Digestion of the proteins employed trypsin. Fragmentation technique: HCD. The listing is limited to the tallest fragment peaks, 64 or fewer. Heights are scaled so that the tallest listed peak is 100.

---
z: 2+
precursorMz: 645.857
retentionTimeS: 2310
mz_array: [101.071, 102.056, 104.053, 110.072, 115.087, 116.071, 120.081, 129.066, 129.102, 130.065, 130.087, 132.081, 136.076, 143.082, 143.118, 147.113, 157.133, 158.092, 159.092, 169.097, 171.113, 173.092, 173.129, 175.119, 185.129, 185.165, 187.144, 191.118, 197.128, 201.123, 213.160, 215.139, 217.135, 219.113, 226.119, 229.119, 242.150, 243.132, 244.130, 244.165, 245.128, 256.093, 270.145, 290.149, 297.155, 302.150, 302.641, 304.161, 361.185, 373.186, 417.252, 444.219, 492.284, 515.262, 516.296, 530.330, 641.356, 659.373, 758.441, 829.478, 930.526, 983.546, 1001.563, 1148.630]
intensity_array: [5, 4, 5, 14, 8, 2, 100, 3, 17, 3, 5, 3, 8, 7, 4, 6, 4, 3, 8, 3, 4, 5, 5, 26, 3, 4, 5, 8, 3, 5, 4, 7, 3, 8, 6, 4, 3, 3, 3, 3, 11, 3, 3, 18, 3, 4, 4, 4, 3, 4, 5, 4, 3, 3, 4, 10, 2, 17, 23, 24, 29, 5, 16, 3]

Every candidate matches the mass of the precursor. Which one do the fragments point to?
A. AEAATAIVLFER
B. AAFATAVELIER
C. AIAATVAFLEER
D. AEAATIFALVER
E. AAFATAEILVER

B fits best. Series b and y, matched ions: 2 for A, 12 for B, 3 for C, 2 for D and 10 for E.

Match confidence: almost certain
Peak labels: 102.056 = imm E, 115.087 = a2, 120.081 = imm F, 143.082 = b2, 143.118 = internal AV-CO, 158.092 = y1-NH3, 171.113 = internal AV, 173.092 = internal AT, 175.119 = y1, 191.118 = internal AF-CO, 201.123 = internal VE-CO, 215.139 = internal EL-CO, 219.113 = internal AF, 226.119 = internal ATA-H2O, 229.119 = internal VE, 243.132 = internal EL, 244.130 = internal ATA, 290.149 = b3, 304.161 = y2, 361.185 = b4, 444.219 = b5-H2O, 492.284 = y9-H2O²⁺, 515.262 = b6-H2O, 530.330 = y4, 641.356 = y5-H2O, 659.373 = y5, 758.441 = y6, 829.478 = y7, 930.526 = y8, 983.546 = y9-H2O, 1001.563 = y9, 1148.630 = y10